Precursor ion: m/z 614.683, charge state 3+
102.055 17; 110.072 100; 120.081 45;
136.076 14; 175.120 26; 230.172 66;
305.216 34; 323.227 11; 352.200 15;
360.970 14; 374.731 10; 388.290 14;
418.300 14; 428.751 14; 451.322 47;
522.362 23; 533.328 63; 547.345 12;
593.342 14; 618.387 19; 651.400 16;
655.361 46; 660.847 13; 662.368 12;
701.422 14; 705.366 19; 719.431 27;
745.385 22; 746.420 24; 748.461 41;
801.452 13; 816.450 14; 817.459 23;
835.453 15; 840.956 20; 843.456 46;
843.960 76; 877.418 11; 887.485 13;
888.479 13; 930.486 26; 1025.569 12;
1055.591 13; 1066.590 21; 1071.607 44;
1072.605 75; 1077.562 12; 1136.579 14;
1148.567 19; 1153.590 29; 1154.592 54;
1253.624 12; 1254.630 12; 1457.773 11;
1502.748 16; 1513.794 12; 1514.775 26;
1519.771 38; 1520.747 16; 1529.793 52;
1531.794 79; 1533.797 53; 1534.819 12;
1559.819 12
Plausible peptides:
#1 (+304.21)-LDEREFPEAK(+304.21) (very strong, 99%)
Mods: a TMTpro tag on the N-terminus and a TMTpro tag on K10
Theoretical neutral mass: 1841.0180 Da
Explained intensity: 25%
Bond coverage: 7 of 9
From protein: Glutamate receptor 3 (Gria3, Q9Z2W9)
Protein positions: 284-293
Observed mass: 1841.027 Da
Peak annotations: 102.055 [imm. E], 120.081 [imm. F], 305.216 [cleaved tag], 374.731 [y(4)^2+], 418.300 [b(1)], 451.322 [y(1)], 522.362 [y(2)], 533.328 [b(2)], 651.400 [y(3)], 655.361 [y(8)^2+], 660.847 [b(8)^2+], 662.368 [b(3)], 748.461 [y(4)], 801.452 [b(4)-NH3], 930.486 [b(5)-NH3], 1077.562 [b(6)-NH3]

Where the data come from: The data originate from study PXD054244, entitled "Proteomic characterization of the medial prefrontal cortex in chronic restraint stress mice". The origin of the sample is Mus musculus. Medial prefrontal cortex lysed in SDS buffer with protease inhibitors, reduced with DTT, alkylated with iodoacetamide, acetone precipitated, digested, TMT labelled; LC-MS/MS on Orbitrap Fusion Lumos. Experimental condition: material: medial prefrontal cortex. Protease used: trypsin. Recorded on Orbitrap Fusion Lumos.